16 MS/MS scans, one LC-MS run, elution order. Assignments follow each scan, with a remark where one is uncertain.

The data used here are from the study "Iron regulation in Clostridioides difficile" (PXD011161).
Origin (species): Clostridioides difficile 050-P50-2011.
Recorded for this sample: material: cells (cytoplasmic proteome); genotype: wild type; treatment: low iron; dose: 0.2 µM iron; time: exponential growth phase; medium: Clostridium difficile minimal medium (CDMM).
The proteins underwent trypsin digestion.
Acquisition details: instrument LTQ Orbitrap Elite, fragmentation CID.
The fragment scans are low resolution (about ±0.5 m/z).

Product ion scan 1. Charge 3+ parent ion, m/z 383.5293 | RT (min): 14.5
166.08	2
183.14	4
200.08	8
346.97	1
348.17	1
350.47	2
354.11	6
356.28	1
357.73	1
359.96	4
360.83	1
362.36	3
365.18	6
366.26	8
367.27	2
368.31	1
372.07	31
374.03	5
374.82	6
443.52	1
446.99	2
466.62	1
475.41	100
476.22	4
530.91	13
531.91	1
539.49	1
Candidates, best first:
1) AQGEAEM[Oxidation]IKR (probable)
Molecular formula: C46H81N15O17S
Calculated monoisotopic mass: 1147.5656 Da
Error: +0.4 ppm
Residues whose order the peaks leave open: A1-Q2, E4-R10
Annotation: 183.14 = b2-17, 200.08 = b2, 446.99 = y7(2+), 475.41 = y8(2+)

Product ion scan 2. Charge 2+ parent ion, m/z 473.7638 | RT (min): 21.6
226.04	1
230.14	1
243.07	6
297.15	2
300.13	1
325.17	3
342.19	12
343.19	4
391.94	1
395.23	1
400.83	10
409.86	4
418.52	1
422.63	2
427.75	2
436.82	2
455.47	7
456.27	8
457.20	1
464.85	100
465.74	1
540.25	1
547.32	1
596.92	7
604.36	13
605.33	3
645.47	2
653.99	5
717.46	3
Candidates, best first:
1) AGTIGTVAEK (probable)
Molecular formula: C40H71N11O15
Calculated monoisotopic mass: 945.5131 Da
Error: -0.1 ppm
Residues whose order the peaks leave open: A1-G2, G5-K10
Annotation: 325.17 = b4-18, 343.19 = b4, 400.83 = y8-18(2+), 409.86 = y8(2+), 464.85 = prec-18(2+), 604.36 = y6, 605.33 = y6 M+1, 717.46 = y7

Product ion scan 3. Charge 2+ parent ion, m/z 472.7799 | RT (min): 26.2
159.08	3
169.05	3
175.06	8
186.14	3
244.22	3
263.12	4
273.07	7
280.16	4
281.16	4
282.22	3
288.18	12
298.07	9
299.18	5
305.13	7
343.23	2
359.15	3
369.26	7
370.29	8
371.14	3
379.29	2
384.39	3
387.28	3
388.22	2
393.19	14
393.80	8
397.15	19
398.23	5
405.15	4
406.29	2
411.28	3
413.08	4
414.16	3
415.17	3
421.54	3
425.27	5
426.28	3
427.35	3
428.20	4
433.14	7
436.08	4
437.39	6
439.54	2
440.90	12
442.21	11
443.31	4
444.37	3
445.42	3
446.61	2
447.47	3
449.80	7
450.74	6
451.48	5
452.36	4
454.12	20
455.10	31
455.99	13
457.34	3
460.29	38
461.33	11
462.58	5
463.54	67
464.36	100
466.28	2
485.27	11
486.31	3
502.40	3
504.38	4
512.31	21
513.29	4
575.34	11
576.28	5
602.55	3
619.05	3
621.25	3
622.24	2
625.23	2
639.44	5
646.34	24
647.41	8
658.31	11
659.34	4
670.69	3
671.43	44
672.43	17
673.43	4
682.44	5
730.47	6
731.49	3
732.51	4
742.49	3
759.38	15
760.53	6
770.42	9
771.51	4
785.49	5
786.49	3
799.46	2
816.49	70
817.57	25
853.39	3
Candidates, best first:
1) KGLADTAIR (confident)
Molecular formula: C40H73N13O13
Calculated monoisotopic mass: 943.5451 Da
Error: +0.2 ppm
Residues whose order the peaks leave open: none
Annotation: 169.05 = b2-17, 175.06 = y1, 186.14 = b2, 281.16 = b3-18, 288.18 = y2, 359.15 = y3, 370.29 = b4, 442.21 = y4-18, 460.29 = y4, 461.33 = y4 M+1, 463.54 = prec-18(2+), 485.27 = b5, 486.31 = b5 M+1, 575.34 = y5, 576.28 = y5 M+1, 639.44 = b7-18, 646.34 = y6, 647.41 = y6 M+1, 759.38 = y7, 760.53 = y7 M+1, 770.42 = b8, 771.51 = b8 M+1, 799.46 = y8-17, 816.49 = y8, 817.57 = y8 M+1

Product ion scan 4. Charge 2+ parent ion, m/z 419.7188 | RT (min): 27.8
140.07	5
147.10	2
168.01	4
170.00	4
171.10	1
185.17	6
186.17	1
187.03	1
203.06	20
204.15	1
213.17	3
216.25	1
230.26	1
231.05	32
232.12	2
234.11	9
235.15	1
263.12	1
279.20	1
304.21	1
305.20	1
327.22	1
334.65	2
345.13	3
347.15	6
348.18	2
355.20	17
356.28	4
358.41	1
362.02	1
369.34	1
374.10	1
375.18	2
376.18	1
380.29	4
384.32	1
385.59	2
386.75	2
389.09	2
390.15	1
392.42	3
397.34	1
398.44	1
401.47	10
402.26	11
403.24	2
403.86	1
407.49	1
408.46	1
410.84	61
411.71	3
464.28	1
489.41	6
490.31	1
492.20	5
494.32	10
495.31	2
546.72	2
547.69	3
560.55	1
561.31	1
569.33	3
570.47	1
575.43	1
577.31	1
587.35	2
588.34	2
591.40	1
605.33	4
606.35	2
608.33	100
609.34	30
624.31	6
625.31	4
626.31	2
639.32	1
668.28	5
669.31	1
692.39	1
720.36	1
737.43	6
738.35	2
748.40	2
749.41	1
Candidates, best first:
1) TENFISK (confident)
Molecular formula: C37H59N9O13
Calculated monoisotopic mass: 837.4232 Da
Error: -0.2 ppm
Residues whose order the peaks leave open: S6-K7
Annotation: 203.06 = a2, 213.17 = b2-18, 231.05 = b2, 234.11 = y2, 345.13 = b3, 347.15 = y3, 410.84 = prec-18(2+), 492.20 = b4, 494.32 = y4, 495.31 = y4 M+1, 587.35 = b5-18, 605.33 = b5, 606.35 = b5 M+1, 608.33 = y5, 609.34 = y5 M+1, 737.43 = y6, 738.35 = y6 M+1

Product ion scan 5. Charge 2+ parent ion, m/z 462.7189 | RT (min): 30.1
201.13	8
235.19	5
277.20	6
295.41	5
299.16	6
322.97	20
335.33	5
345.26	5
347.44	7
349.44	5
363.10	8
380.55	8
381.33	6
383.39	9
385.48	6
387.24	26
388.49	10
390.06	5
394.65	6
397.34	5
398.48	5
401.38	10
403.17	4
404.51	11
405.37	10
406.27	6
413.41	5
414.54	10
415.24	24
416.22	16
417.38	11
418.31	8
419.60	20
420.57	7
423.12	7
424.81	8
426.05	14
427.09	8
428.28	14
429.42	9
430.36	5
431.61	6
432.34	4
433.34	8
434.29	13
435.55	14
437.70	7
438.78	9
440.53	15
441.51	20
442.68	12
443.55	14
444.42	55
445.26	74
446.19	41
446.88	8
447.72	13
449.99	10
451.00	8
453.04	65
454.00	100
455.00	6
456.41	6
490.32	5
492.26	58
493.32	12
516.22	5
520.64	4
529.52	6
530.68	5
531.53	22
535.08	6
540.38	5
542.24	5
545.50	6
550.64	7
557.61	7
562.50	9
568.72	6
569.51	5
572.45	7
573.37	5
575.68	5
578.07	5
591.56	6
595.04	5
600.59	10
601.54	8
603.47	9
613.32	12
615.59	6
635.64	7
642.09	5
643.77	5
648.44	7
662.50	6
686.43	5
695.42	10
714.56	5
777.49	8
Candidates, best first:
1) EFGVEESK (probable)
Molecular formula: C40H61N9O16
Calculated monoisotopic mass: 923.4236 Da
Error: -0.4 ppm
Residues whose order the peaks leave open: E1-F2, G3-V4, E6-K8
Annotation: 277.20 = b2, 363.10 = y3, 415.24 = b4-18, 433.34 = b4, 454.00 = prec-18(2+), 492.26 = y4, 493.32 = y4 M+1

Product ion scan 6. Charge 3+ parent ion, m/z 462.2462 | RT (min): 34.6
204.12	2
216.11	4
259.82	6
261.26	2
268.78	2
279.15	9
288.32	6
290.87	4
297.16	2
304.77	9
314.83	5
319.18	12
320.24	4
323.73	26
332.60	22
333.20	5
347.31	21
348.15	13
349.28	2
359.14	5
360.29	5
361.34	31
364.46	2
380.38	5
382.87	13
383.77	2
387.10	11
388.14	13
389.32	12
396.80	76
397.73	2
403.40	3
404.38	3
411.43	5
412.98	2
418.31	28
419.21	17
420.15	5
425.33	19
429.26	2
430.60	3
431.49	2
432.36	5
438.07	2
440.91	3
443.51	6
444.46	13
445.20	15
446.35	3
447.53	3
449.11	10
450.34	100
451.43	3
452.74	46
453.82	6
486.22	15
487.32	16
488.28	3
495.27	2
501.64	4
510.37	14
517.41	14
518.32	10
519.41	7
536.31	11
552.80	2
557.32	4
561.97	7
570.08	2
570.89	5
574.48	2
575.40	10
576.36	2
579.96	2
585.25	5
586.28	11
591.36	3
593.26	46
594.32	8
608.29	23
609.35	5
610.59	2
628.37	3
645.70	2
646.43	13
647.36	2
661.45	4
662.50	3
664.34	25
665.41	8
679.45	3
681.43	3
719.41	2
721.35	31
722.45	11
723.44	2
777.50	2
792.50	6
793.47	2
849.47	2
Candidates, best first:
1) M[Oxidation]PHLLIAGSTGSGK (confident)
Molecular formula: C59H101N17O19S
Calculated monoisotopic mass: 1383.7180 Da
Error: -0.9 ppm
Residues whose order the peaks leave open: M1-L4, G11-S12, G13-K14
Annotation: 204.12 = y2, 297.16 = y7(2+), 304.77 = b5(2+), 332.60 = y8(2+), 348.15 = y4, 361.34 = b6(2+), 396.80 = b7(2+), 425.33 = b8(2+), 449.11 = y5, 495.27 = b4, 510.37 = b10-18(2+), 536.31 = y6, 593.26 = y7, 594.32 = y7 M+1, 608.29 = b5, 609.35 = b5 M+1, 664.34 = y8, 665.41 = y8 M+1, 721.35 = b6, 722.45 = b6 M+1, 792.50 = b7, 793.47 = b7 M+1, 849.47 = b8

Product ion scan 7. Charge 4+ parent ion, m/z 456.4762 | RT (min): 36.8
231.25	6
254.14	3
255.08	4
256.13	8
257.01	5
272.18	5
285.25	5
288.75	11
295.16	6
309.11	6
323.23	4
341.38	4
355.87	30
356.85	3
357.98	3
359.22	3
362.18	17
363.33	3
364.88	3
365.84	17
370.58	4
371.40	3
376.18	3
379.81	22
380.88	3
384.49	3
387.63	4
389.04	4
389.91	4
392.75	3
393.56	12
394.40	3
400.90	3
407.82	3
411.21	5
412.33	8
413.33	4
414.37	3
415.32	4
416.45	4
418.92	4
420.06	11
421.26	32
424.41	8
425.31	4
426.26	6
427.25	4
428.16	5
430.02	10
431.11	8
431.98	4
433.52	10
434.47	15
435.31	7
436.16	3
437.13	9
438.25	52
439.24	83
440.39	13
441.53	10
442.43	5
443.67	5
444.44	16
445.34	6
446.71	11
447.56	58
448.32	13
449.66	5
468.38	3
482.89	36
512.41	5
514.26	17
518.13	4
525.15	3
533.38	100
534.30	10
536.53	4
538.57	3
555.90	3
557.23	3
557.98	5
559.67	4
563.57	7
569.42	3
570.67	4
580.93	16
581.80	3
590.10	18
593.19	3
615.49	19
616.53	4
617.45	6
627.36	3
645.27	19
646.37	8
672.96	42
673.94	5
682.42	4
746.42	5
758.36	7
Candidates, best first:
1) IREDMLTGESDDVSKK (confident)
Molecular formula: C74H127N21O30S
Calculated monoisotopic mass: 1821.8778 Da
Error: -1.2 ppm
Residues whose order the peaks leave open: I1-D4, G8-D11, D12-V13, S14-K16
Annotation: 288.75 = y5(2+), 362.18 = y3, 363.33 = y3 M+1, 379.81 = b6(2+), 482.89 = y9(2+), 514.26 = b4, 533.38 = y10(2+), 590.10 = y11(2+), 615.49 = b11-18(2+), 645.27 = b5, 646.37 = b5 M+1, 672.96 = b12-18(2+), 758.36 = b6

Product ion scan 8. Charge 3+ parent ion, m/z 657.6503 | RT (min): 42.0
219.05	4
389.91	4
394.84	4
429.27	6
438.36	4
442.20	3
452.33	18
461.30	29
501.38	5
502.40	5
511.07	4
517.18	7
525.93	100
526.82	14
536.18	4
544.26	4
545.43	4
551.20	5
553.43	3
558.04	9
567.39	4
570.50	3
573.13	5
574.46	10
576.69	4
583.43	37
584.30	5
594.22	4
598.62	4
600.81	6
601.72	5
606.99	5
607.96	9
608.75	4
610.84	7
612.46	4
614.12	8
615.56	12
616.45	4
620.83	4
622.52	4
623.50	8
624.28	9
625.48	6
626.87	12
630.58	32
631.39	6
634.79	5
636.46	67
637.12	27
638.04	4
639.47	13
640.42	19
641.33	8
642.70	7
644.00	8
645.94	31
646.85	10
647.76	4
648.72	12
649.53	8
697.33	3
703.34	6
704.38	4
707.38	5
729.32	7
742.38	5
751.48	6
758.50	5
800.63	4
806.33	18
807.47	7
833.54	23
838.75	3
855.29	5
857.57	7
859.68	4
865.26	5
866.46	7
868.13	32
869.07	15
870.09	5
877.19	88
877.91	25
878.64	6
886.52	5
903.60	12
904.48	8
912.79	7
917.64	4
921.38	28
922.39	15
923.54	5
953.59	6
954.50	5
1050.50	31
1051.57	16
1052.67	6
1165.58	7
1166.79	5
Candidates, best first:
1) M[Oxidation]ASGDKTVDPSDNTYILK (confident)
Molecular formula: C83H135N21O32S
Calculated monoisotopic mass: 1969.9303 Da
Error: -0.6 ppm
Residues whose order the peaks leave open: M1-A2, G4-T7, Y15-K18
Annotation: 219.05 = b2, 452.33 = b9-18(2+), 461.30 = b9(2+), 525.93 = y9(2+), 536.18 = y4, 574.46 = y10-18(2+), 583.43 = y10(2+), 637.12 = y5, 638.04 = y5 M+1, 707.38 = b7, 751.48 = y6, 806.33 = b8, 807.47 = b8 M+1, 833.54 = y15(2+), 866.46 = y7, 868.13 = y16-18(2+), 877.19 = y16(2+), 921.38 = b9, 922.39 = b9 M+1, 953.59 = y8, 1050.50 = y9, 1051.57 = y9 M+1, 1165.58 = y10

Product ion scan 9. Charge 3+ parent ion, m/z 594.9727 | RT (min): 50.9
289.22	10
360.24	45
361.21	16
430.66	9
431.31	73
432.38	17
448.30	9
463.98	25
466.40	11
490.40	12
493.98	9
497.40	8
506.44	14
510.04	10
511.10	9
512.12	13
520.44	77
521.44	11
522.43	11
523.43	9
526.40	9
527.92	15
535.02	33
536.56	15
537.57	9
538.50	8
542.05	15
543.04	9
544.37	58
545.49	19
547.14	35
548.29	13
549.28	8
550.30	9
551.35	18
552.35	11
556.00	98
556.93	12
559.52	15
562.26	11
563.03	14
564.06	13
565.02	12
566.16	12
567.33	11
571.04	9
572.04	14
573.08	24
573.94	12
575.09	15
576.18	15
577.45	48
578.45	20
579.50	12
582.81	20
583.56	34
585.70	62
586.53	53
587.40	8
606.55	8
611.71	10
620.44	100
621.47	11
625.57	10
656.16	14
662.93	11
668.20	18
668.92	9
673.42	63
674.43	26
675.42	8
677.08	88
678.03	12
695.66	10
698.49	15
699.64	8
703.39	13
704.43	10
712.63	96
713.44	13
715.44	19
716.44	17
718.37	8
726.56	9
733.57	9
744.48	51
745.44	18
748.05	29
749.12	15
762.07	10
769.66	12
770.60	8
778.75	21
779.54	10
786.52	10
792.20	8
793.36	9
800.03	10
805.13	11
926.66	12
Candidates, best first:
1) NEKDLDPNLAEIAANR (confident)
Molecular formula: C74H123N23O28
Calculated monoisotopic mass: 1781.8908 Da
Error: +3.1 ppm
Residues whose order the peaks leave open: N1-D6, P7-N8
Annotation: 289.22 = y2, 360.24 = y3, 361.21 = y3 M+1, 431.31 = y4, 432.38 = y4 M+1, 463.98 = b8(2+), 520.44 = b9(2+), 535.02 = y10(2+), 544.37 = y5, 545.49 = y5 M+1, 556.00 = b10(2+), 620.44 = b11(2+), 673.42 = y6, 674.43 = y6 M+1, 677.08 = b12(2+), 712.63 = b13(2+), 715.44 = b6, 744.48 = y7, 745.44 = y7 M+1, 748.05 = b14(2+), 805.13 = b15(2+)

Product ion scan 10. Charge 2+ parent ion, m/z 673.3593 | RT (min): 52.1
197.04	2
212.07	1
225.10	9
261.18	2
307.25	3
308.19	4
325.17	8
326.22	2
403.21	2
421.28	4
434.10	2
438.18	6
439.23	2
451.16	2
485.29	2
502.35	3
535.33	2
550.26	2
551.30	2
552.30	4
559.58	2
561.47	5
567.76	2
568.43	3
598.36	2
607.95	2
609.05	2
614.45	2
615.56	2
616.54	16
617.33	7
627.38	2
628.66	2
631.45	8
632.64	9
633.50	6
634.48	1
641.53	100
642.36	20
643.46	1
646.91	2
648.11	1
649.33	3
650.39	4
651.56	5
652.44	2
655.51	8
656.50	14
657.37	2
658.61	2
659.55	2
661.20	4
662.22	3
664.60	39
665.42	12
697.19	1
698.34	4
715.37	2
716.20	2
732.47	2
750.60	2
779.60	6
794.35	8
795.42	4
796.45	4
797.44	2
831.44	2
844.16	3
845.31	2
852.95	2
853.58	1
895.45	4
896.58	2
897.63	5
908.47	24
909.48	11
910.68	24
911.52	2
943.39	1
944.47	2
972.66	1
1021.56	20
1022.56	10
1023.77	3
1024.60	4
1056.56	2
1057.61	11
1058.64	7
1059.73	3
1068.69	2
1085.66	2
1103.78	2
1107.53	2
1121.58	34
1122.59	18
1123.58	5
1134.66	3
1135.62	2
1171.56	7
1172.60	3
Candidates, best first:
1) NPILNYEQLGGK (confident)
Molecular formula: C60H96N16O19
Calculated monoisotopic mass: 1344.7038 Da
Error: +0.2 ppm
Residues whose order the peaks leave open: Q8-L9, G10-K12
Annotation: 308.19 = b3-17, 325.17 = b3, 421.28 = b4-17, 438.18 = b4, 439.23 = b4 M+1, 502.35 = y5, 552.30 = b5, 567.76 = y10(2+), 616.54 = y11(2+), 631.45 = y6, 664.60 = prec-18(2+), 698.34 = b6-17, 715.37 = b6, 716.20 = b6 M+1, 794.35 = y7, 795.42 = y7 M+1, 908.47 = y8, 909.48 = y8 M+1, 1021.56 = y9, 1022.56 = y9 M+1, 1057.61 = a9, 1085.66 = b9, 1134.66 = y10, 1135.62 = y10 M+1

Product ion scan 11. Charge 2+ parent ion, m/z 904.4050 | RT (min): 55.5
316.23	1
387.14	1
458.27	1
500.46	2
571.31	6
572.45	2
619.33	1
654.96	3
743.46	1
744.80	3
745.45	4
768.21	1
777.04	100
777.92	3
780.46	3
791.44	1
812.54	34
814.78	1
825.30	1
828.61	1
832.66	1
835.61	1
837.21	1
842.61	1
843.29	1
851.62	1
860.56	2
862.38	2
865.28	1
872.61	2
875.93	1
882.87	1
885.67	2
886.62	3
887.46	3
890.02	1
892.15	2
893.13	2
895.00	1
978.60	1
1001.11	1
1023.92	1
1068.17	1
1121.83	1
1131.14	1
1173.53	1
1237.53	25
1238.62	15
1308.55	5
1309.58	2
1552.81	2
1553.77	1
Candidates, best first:
1) AIAPFAPYM[Oxidation]SEEM[Oxidation]YR (probable)
Molecular formula: C81H118N18O25S2
Calculated monoisotopic mass: 1806.7957 Da
Error: -0.1 ppm
Residues whose order the peaks leave open: A1-I2, P4-F5, P7-R15
Annotation: 571.31 = b6, 572.45 = b6 M+1, 654.96 = y10(2+), 777.04 = y12(2+), 812.54 = y13(2+), 1237.53 = y9, 1238.62 = y9 M+1, 1308.55 = y10, 1309.58 = y10 M+1

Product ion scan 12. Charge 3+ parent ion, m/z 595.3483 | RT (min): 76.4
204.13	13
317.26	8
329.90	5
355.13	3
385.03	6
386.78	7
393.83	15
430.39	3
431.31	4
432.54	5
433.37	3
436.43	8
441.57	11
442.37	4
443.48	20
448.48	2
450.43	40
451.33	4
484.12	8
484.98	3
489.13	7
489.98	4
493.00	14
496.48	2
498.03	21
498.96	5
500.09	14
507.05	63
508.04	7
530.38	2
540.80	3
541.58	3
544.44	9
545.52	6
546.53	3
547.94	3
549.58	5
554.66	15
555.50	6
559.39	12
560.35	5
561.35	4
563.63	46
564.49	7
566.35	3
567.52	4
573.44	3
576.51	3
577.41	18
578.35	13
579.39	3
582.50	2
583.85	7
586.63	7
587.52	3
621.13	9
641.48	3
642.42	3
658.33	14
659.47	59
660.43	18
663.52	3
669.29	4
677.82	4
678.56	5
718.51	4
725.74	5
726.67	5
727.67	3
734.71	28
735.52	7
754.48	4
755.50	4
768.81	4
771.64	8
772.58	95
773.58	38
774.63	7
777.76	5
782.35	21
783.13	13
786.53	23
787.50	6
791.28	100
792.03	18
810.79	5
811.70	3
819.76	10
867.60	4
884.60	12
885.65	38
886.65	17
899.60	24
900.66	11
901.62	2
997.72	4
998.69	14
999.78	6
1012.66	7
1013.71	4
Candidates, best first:
1) KNTSQVQILIDNLLGK (confident)
Molecular formula: C78H138N22O25
Calculated monoisotopic mass: 1783.0203 Da
Error: +1.5 ppm
Residues whose order the peaks leave open: K1-S4, G15-K16
Annotation: 204.13 = y2, 317.26 = y3, 393.83 = b7(2+), 430.39 = y4, 431.31 = b4, 441.57 = b8-18(2+), 443.48 = y8(2+), 450.43 = b8(2+), 498.03 = b9-18(2+), 500.09 = y9(2+), 507.05 = b9(2+), 544.44 = y5, 559.39 = b5, 560.35 = b5 M+1, 563.63 = b10(2+), 621.13 = b11(2+), 642.42 = y6-17, 658.33 = b6, 659.47 = y6, 660.43 = y6 M+1, 734.71 = b13(2+), 772.58 = y7, 773.58 = y7 M+1, 786.53 = b7, 787.50 = b7 M+1, 791.28 = b14(2+), 819.76 = b15(2+) or y15-18(2+), 885.65 = y8, 886.65 = y8 M+1, 899.60 = b8, 900.66 = b8 M+1, 998.69 = y9, 999.78 = y9 M+1, 1012.66 = b9, 1013.71 = b9 M+1

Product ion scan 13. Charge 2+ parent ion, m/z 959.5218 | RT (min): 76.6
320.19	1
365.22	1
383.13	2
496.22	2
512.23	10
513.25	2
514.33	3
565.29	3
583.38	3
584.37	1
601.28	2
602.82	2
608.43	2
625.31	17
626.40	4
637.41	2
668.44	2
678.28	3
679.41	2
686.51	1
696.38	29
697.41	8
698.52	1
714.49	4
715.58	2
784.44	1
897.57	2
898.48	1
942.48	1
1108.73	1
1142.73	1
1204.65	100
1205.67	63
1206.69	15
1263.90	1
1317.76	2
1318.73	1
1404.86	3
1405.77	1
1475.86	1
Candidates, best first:
1) SLELASIPPILFSEVM[Oxidation]R (possible)
2) SLELASIPPIIFSEVM[Oxidation]R (possible)
Annotation (top candidate): 514.33 = b5, 583.38 = b6-18, 584.37 = b6-18 M+1, 601.28 = b6, 696.38 = b7-18, 697.41 = b7-18 M+1, 714.49 = b7, 715.58 = b7 M+1, 784.44 = y6, 1204.65 = y10, 1205.67 = y10 M+1, 1404.86 = y12, 1405.77 = y12 M+1

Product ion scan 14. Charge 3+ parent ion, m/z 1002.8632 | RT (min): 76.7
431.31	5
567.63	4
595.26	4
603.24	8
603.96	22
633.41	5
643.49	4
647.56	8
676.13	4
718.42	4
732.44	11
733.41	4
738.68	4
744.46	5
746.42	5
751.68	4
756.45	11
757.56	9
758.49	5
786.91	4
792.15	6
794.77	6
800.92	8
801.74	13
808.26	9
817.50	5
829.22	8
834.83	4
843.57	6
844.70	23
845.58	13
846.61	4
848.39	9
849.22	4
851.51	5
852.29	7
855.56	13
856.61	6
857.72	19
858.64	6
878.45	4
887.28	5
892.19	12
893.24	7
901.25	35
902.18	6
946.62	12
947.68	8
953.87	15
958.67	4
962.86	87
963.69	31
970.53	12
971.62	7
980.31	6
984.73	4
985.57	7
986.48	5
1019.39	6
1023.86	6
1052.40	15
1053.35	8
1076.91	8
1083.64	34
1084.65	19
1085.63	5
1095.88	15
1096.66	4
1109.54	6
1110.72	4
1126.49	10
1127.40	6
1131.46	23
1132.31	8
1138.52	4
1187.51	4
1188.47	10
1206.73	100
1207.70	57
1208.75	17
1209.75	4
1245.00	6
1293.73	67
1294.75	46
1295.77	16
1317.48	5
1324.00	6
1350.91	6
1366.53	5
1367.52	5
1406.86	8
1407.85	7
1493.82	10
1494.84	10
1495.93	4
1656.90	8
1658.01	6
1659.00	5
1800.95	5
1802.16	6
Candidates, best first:
1) GNKDVEIVDLPGIYSLSPYTLEEVVTR (confident)
Molecular formula: C135H216N32O45
Calculated monoisotopic mass: 3005.5597 Da
Error: +2.7 ppm
Residues whose order the peaks leave open: G1-E6, P11-I13, P18-Y19, E22-R27
Annotation: 603.96 = y10(2+), 643.49 = b6, 647.56 = y11(2+), 676.13 = b13(2+), 732.44 = y6, 733.41 = y6 M+1, 756.45 = b7, 800.92 = b15(2+), 829.22 = y14(2+), 845.58 = y7, 846.61 = y7 M+1, 855.56 = b8, 856.61 = b8 M+1, 857.72 = b16(2+), 892.19 = b17-18(2+), 901.25 = b17(2+), 946.62 = y8, 947.68 = y8 M+1, 962.86 = y17(2+), 970.53 = b9, 971.62 = b9 M+1, 1083.64 = b10, 1084.65 = b10 M+1, 1126.49 = y20(2+), 1206.73 = y10, 1207.70 = y10 M+1, 1293.73 = y11, 1294.75 = y11 M+1, 1350.91 = b13, 1406.86 = y12, 1493.82 = y13, 1494.84 = y13 M+1, 1656.90 = y14, 1658.01 = y14 M+1, 1800.95 = b17

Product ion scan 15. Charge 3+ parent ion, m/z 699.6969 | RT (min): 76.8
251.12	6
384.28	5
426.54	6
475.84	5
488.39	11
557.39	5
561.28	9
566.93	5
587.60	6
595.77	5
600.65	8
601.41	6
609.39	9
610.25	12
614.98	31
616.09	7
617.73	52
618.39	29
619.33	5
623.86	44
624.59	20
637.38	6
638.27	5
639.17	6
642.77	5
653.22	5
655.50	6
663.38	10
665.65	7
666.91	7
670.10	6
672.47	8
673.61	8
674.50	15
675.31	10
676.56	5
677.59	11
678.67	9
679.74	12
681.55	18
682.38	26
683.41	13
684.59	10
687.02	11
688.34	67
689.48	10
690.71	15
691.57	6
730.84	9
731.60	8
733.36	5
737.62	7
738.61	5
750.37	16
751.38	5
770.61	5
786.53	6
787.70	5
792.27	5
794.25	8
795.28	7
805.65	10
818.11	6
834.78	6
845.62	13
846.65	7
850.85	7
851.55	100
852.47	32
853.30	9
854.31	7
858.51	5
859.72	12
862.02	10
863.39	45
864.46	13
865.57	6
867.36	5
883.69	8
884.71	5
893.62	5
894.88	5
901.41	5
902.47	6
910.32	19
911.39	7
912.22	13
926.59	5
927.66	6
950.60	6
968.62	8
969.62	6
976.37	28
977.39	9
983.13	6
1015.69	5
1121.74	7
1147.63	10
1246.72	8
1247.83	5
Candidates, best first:
1) DYTEQLILGNVYAELVEK (confident)
Molecular formula: C95H149N21O32
Calculated monoisotopic mass: 2096.0678 Da
Error: +0.5 ppm
Residues whose order the peaks leave open: D1-Y2, E4-Q5, G9-N10, A13-E14, V16-K18
Annotation: 251.12 = a2, 488.39 = y4, 561.28 = y10(2+), 614.98 = b11-18(2+), 617.73 = y11(2+), 623.86 = b11(2+), 637.38 = b5, 674.50 = y12(2+), 688.34 = y6, 689.48 = y6 M+1, 730.84 = y13(2+), 733.36 = b6-17, 750.37 = b6, 751.38 = b6 M+1, 805.65 = b14(2+), 851.55 = y7, 852.47 = y7 M+1, 859.72 = y15(2+), 862.02 = b15(2+), 863.39 = b7, 864.46 = b7 M+1, 910.32 = y16(2+), 950.60 = y8, 976.37 = b17(2+) or b8, 1121.74 = y10, 1147.63 = b10, 1246.72 = b11, 1247.83 = b11 M+1

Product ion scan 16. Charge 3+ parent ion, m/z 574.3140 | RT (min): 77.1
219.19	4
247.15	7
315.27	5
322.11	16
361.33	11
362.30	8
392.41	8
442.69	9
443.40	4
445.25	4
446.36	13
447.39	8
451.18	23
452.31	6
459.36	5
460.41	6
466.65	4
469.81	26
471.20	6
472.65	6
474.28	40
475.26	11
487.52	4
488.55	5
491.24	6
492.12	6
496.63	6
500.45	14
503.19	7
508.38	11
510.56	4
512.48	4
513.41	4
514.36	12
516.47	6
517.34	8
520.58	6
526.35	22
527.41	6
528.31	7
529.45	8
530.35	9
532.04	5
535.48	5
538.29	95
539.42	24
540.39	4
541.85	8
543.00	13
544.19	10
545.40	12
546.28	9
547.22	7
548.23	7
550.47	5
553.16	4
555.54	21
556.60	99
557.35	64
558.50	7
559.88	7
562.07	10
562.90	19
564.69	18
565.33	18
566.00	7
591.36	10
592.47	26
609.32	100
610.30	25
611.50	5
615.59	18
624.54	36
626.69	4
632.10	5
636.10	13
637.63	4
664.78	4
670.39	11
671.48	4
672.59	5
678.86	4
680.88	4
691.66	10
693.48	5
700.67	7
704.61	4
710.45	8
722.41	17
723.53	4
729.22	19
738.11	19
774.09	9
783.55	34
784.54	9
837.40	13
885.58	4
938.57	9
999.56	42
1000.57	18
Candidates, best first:
1) FVNIPVITDIASEFR (confident)
Molecular formula: C80H125N19O23
Calculated monoisotopic mass: 1719.9196 Da
Error: +0.3 ppm
Residues whose order the peaks leave open: F1-V2, P5-V6
Annotation: 219.19 = a2, 247.15 = b2, 322.11 = y2, 361.33 = b3, 442.69 = b8(2+), 451.18 = y3, 452.31 = y3 M+1, 469.81 = y8(2+), 474.28 = b4, 475.26 = b4 M+1, 500.45 = b9(2+), 526.35 = y9(2+), 538.29 = y4, 539.42 = y4 M+1, 556.60 = b10(2+), 592.47 = b11(2+), 609.32 = y5, 610.30 = y5 M+1, 624.54 = y11(2+), 636.10 = b12(2+), 670.39 = b6, 671.48 = b6 M+1, 680.88 = y12(2+), 722.41 = y6, 723.53 = y6 M+1, 738.11 = y13(2+), 774.09 = b14(2+), 783.55 = b7, 784.54 = b7 M+1, 837.40 = y7, 938.57 = y8, 999.56 = b9, 1000.57 = b9 M+1